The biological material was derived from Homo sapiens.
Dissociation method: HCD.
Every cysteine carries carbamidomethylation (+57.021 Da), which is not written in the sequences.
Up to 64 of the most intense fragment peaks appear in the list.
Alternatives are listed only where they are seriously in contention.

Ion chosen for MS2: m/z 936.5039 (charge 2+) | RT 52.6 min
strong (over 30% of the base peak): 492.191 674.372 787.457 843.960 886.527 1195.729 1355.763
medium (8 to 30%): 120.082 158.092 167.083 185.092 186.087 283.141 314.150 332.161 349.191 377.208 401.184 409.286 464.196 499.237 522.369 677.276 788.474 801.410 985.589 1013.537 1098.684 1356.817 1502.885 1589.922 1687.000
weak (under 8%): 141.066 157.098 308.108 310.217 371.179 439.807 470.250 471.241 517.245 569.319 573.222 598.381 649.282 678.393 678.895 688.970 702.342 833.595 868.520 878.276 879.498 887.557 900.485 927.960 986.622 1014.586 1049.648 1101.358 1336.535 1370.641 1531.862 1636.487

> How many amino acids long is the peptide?
Its length is 17 residues.

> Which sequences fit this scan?
  NAPSFCPLVVLPSLTEK	firm

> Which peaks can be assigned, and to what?
- 377.208: y3
- 674.372: y6
- 787.457: y7
- 886.527: y8
- 985.589: y9
- 1098.684: y10
- 1195.729: y11
- 1355.763: y12
- 678.393: y12^2+
- 843.960: y15^2+
- 186.087: b2
- 283.141: b3
- 517.245: b5
- 677.276: b6
- 868.520: y8-H2O
- 499.237: b5-H2O
- 158.092: a2
- 649.282: a6
- 157.098: internal PS-CO
- 167.083: internal PS-H2O
- 185.092: internal PS
- 308.108: internal FC
- 314.150: internal PSF-H2O
- 332.161: internal PSF
- 492.191: internal PSFC
- 522.369: internal PLVVL
- 120.082: Imm-F
- 678.895: y12^2+ isotope

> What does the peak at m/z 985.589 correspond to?
Ion: y9. m/z: 985.589. Corresponds to the last 9 residues (VVLPSLTEK), charge 1+.

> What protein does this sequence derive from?
Thyroglobulin (TG, P01266), residues 2071 to 2087.